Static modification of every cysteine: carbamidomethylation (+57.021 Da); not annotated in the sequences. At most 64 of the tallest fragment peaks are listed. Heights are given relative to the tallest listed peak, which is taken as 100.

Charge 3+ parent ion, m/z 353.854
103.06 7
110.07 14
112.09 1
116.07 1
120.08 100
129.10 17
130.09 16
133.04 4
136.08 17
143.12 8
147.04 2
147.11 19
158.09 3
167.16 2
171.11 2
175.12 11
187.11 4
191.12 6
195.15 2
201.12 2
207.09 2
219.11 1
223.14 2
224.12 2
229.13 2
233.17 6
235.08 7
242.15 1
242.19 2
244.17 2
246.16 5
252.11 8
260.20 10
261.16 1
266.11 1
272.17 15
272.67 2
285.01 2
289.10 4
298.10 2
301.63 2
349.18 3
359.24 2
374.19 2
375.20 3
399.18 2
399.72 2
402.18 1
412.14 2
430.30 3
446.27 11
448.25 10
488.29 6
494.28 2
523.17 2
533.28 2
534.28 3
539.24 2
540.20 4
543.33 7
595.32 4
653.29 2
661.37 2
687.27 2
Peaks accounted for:
147.11: y1 +K
260.20: y2 +L
430.30: y4 +GI
661.37: y6 +CA
399.72: y7^2 +H
399.18: b3 +FNH
687.27: b6 +CAG
129.10: y1-H2O
130.09: y1-NH3
242.19: y2-H2O
143.12: GI-CO internal
171.11: GI internal
224.12: NH-CO internal
242.15: AGI internal
252.11: NH internal
289.10: CAG internal
298.10: HC internal
402.18: CAGI internal
412.14: NHC internal
110.07: immonium H
120.08: immonium F
133.04: immonium C(cam)
Interpretation: FNHCAGILK
Assignment confidence: almost certain, 99%
Elemental formula: C47H74N14O12S
Backbone bonds with an ion: 6 of 8
Stretches of unproven order: F1-N2, C4-A5

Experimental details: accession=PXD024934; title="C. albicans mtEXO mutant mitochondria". This one is from Candida albicans. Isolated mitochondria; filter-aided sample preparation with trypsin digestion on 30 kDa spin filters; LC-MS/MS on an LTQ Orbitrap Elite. Conditions of this sample: material: isolated mitochondria; extract: FASP trypsin digest. Digestion enzyme: trypsin. Acquisition details: instrument LTQ Orbitrap Elite, fragmentation HCD.